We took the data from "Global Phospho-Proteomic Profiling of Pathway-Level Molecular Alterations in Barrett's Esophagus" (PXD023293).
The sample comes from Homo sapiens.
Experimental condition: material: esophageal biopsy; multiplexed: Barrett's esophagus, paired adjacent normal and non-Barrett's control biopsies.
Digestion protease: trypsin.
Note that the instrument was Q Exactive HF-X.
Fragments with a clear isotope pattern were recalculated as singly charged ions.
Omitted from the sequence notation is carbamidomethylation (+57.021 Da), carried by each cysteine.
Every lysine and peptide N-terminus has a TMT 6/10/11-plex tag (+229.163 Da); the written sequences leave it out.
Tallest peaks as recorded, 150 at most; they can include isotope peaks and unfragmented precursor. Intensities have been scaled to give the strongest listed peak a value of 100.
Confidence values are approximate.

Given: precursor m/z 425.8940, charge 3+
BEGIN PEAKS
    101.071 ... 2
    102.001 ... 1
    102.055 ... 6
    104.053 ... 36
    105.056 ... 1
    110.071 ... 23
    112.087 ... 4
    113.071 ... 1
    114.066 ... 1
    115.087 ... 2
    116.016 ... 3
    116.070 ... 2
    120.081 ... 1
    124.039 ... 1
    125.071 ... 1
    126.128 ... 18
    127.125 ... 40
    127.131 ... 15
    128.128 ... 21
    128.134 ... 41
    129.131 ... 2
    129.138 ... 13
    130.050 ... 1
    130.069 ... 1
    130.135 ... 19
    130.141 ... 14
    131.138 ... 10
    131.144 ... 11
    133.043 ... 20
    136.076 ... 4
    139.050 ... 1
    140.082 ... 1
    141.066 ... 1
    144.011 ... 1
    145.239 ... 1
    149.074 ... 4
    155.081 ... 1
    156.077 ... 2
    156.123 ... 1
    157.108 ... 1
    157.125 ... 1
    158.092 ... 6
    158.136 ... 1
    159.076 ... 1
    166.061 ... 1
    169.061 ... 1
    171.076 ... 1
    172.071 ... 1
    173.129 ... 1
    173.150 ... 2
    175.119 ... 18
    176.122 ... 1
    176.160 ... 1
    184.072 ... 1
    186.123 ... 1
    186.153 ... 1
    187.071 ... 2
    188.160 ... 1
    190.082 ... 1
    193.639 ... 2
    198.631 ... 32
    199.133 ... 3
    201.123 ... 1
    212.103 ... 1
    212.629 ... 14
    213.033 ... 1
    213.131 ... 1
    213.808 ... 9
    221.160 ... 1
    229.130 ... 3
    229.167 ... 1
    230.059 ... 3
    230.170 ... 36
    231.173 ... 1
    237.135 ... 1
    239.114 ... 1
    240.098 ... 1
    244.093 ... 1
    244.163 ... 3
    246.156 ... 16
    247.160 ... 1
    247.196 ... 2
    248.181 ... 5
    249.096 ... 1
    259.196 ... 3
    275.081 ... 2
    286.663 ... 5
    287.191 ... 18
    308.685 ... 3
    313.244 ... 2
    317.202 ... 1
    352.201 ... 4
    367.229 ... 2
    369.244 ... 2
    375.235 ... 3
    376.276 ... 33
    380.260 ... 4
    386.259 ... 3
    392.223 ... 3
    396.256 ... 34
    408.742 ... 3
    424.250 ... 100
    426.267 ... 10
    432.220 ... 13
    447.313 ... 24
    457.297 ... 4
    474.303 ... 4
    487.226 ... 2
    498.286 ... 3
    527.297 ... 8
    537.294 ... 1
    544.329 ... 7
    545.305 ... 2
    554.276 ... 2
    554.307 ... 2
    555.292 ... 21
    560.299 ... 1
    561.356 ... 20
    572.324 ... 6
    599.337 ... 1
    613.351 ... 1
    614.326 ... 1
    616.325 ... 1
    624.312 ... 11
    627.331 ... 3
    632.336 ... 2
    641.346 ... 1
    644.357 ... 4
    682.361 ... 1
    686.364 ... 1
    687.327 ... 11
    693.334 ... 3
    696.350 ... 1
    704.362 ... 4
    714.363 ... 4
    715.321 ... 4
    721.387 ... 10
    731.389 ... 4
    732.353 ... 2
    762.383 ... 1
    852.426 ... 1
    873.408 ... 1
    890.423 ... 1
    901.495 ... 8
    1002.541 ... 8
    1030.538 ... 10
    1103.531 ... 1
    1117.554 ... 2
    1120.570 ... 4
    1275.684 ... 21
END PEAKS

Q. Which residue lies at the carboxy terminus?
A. K (lysine).

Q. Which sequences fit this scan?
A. GHMCNAK
Posterior probability: 99%

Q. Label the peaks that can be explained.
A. 104.053 -> imm M, 105.056 -> imm M isotope, 110.071 -> imm H, 126.128 -> reporter ion, 127.125 -> reporter ion, 127.131 -> reporter ion, 128.128 -> reporter ion, 128.134 -> reporter ion, 129.131 -> reporter ion, 129.138 -> reporter ion, 130.135 -> reporter ion, 130.141 -> reporter ion, 131.138 -> reporter ion, 131.144 -> reporter ion, 133.043 -> imm C(cam), 212.629 -> b2++, 213.131 -> b2++ isotope, 230.170 -> intact tag, 231.173 -> intact tag isotope, 259.196 -> a1, 275.081 -> int. CN, 287.191 -> b1, 376.276 -> y1, 396.256 -> a2, 424.250 -> b2, 447.313 -> y2, 527.297 -> a3, 544.329 -> y3-NH3, 555.292 -> b3, 561.356 -> y3, 687.327 -> a4, 704.362 -> y4-NH3, 715.321 -> b4, 721.387 -> y4, 852.426 -> y5

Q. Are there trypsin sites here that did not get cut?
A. None.